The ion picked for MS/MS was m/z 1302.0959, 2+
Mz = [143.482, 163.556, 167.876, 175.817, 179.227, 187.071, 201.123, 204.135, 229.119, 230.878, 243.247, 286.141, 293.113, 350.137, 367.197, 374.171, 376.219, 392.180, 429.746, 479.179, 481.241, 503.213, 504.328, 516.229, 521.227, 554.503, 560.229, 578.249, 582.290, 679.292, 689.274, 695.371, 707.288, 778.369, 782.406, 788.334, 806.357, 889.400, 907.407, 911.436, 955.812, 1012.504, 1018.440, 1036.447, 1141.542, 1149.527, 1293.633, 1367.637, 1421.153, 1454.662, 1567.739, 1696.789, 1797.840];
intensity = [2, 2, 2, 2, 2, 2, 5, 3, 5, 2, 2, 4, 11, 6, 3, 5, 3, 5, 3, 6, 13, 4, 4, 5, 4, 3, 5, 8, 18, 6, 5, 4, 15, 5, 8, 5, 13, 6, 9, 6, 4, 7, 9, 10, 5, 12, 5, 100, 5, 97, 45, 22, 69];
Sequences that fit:
1) EVYEGEVTELSPEETESLTGGYGK (99%)
Modified residues: none | Matched intensity: 91% | Measured neutral mass: 2602.177 Da | Order taken from the database: E1-V2, P12-E13, G23-K24
Interpreted peaks: internal-EG = 187.071, a2 = 201.123, y2 = 204.135, b2 = 229.119, internal-GEV = 286.141, internal-YE = 293.113, internal-YEG = 350.137, y3 = 367.197, b3-H2O = 374.171, b3 = 392.180, internal-YEGE = 479.179, y5 = 481.241, b4-H2O = 503.213, b4 = 521.227, b5-H2O = 560.229, b5 = 578.249, y6 = 582.290, a6 = 679.292, b6-H2O = 689.274, y7 = 695.371, b6 = 707.288, y8 = 782.406, b7 = 806.357, b8-H2O = 889.400, b8 = 907.407, y9 = 911.436, y10 = 1012.504, b9-H2O = 1018.440, b9 = 1036.447, y11 = 1141.542, b10 = 1149.527, y13 = 1367.637, y14 = 1454.662, y15 = 1567.739, y16 = 1696.789, y17 = 1797.840

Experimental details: The sample originates from Arabidopsis thaliana. The study maps the protein interaction landscape of the plant SnRK1 kinase complex in Arabidopsis. This part holds affinity purification–mass spectrometry runs of GSrhino-tagged SnRK1 subunits and interactors, expressed in cell cultures or seedlings, with some experiments using DSP cross-linking or digitonin. Peptides were generated by digestion with trypsin.